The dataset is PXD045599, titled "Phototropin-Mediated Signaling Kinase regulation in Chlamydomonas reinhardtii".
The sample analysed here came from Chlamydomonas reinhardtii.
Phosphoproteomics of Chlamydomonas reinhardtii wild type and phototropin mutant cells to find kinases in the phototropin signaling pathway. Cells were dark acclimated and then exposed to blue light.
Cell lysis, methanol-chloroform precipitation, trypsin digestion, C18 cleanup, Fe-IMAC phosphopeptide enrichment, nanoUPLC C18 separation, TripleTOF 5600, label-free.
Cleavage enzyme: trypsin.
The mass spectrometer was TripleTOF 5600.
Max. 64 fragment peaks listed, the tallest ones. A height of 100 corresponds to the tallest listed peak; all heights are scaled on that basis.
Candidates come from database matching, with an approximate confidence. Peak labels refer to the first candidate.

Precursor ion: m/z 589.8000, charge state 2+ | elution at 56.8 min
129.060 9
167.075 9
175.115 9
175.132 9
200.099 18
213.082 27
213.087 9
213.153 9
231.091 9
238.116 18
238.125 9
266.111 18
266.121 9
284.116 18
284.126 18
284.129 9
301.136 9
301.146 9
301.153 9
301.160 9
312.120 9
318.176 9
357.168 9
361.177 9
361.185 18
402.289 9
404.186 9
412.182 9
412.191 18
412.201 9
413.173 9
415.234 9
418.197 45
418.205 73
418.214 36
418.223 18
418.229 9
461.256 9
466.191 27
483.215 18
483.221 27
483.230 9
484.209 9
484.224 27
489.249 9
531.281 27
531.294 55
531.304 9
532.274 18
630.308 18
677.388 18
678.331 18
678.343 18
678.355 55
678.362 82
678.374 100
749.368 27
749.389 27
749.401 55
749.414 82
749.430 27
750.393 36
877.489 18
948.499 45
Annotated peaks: y1 at 175.115, b2-H2O at 213.087, b3-H2O at 284.126, int TAQ at 301.153, y3 at 361.185, b4-H2O at 412.182, b4-NH3 at 413.173, y4 at 418.205, b5-H2O at 483.221, b5-NH3 at 484.209, y5 at 531.294, y6 at 678.355, y7 at 749.389, y9 at 948.499
Suggested sequence: ETAQAFLGADR - 99%
PTMs: none
Molecular formula: C50H79N15O18
Theoretical neutral mass: 1177.5728 Da
Precursor error: +10.8 ppm
Protein: Uncharacterized protein (CHLRE_08g372100v5, A8JEU4)
Protein positions: 131-141
Organism: Chlamydomonas reinhardtii